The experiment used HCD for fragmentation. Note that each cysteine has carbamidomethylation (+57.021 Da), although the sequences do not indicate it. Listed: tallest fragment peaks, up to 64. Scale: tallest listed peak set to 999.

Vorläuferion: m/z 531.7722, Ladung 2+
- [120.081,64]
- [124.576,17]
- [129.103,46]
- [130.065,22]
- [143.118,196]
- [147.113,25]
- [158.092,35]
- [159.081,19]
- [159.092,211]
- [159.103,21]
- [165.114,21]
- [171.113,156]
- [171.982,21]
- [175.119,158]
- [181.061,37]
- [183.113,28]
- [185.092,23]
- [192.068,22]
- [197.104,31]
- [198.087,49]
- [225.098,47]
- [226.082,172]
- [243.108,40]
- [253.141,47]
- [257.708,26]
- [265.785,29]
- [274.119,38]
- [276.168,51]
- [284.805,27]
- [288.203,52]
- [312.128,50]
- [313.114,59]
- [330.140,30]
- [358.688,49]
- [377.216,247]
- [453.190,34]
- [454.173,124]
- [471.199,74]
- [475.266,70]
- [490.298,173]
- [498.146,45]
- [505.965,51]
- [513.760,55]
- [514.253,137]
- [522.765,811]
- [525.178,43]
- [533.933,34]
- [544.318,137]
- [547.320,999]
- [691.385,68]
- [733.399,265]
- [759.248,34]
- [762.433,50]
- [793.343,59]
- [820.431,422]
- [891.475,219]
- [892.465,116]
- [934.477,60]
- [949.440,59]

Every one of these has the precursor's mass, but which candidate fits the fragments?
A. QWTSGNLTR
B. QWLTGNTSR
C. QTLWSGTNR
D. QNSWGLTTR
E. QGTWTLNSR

QNSWGLTTR, candidate D. Ion matches (b and y): 3 for A, 2 for B, 2 for C, 10 for D and 2 for E.

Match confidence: very strong, 99%
Fragment matches: GL-28 internal (143.118) | y1-17 (158.092) | imm. W (159.092) | GL internal (171.113) | y1 (175.119) | b2-18 (225.098) | b2-17 (226.082) | b2 (243.108) | SW internal (274.119) | y2 (276.168) | b3-18 (312.128) | b3-17 (313.114) | b3 (330.140) | y6-17(2+) (358.688) | y3 (377.216) | y4 (490.298) | precursor-18(2+) (522.765) | y5 (547.320) | y6 (733.399) | y7 (820.431) | y8 (934.477)